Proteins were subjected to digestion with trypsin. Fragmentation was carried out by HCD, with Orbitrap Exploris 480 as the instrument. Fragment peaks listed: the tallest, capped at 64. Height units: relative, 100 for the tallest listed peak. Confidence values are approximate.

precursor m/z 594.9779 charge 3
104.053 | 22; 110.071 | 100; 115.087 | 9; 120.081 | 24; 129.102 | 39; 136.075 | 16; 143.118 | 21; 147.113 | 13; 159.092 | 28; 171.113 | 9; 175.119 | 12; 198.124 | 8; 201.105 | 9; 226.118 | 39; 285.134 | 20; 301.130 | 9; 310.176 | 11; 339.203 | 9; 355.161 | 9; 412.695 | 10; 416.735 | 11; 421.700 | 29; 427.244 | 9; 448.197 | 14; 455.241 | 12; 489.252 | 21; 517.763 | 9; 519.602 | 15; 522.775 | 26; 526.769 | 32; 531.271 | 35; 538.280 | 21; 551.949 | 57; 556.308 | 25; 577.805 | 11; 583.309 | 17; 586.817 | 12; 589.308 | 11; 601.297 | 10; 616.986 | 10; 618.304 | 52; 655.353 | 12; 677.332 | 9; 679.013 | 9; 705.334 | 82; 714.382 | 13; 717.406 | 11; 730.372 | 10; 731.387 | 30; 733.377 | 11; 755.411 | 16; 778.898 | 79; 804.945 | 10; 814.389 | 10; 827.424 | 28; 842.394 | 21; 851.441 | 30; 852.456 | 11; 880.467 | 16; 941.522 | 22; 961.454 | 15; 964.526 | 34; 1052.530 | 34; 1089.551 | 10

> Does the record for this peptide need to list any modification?
No, none.

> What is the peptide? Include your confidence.
AVFHYIPLHSSPAGMR
Est. probability: 0.99
Competing matches: none in contention

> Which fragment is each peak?
* 175.119 = y1
* 531.271 = y5
* 705.334 = y7
* 842.394 = y8
* 421.700 = y8²⁺
* 1052.530 = y10
* 526.769 = y10²⁺
* 733.377 = y13²⁺
* 489.252 = y13³⁺
* 171.113 = b2
* 455.241 = b4
* 618.304 = b5
* 731.387 = b6
* 941.522 = b8
* 583.309 = b10²⁺
* 412.695 = y8-H2O²⁺
* 517.763 = y10-H2O²⁺
* 730.372 = b14-H2O²⁺
* 143.118 = a2
* 427.244 = a4
* 226.118 = int PAG
* 285.134 = int FH
* 301.130 = int HY
* 448.197 = int FHY
* 104.053 = M immonium
* 110.071 = H immonium
* 120.081 = F immonium
* 136.075 = Y immonium
Probably co-isolated: MPPEQLKFHEELMR (3+, m/z 595.63): y5 677.332, y6 814.389, y7 961.454, y8 1089.551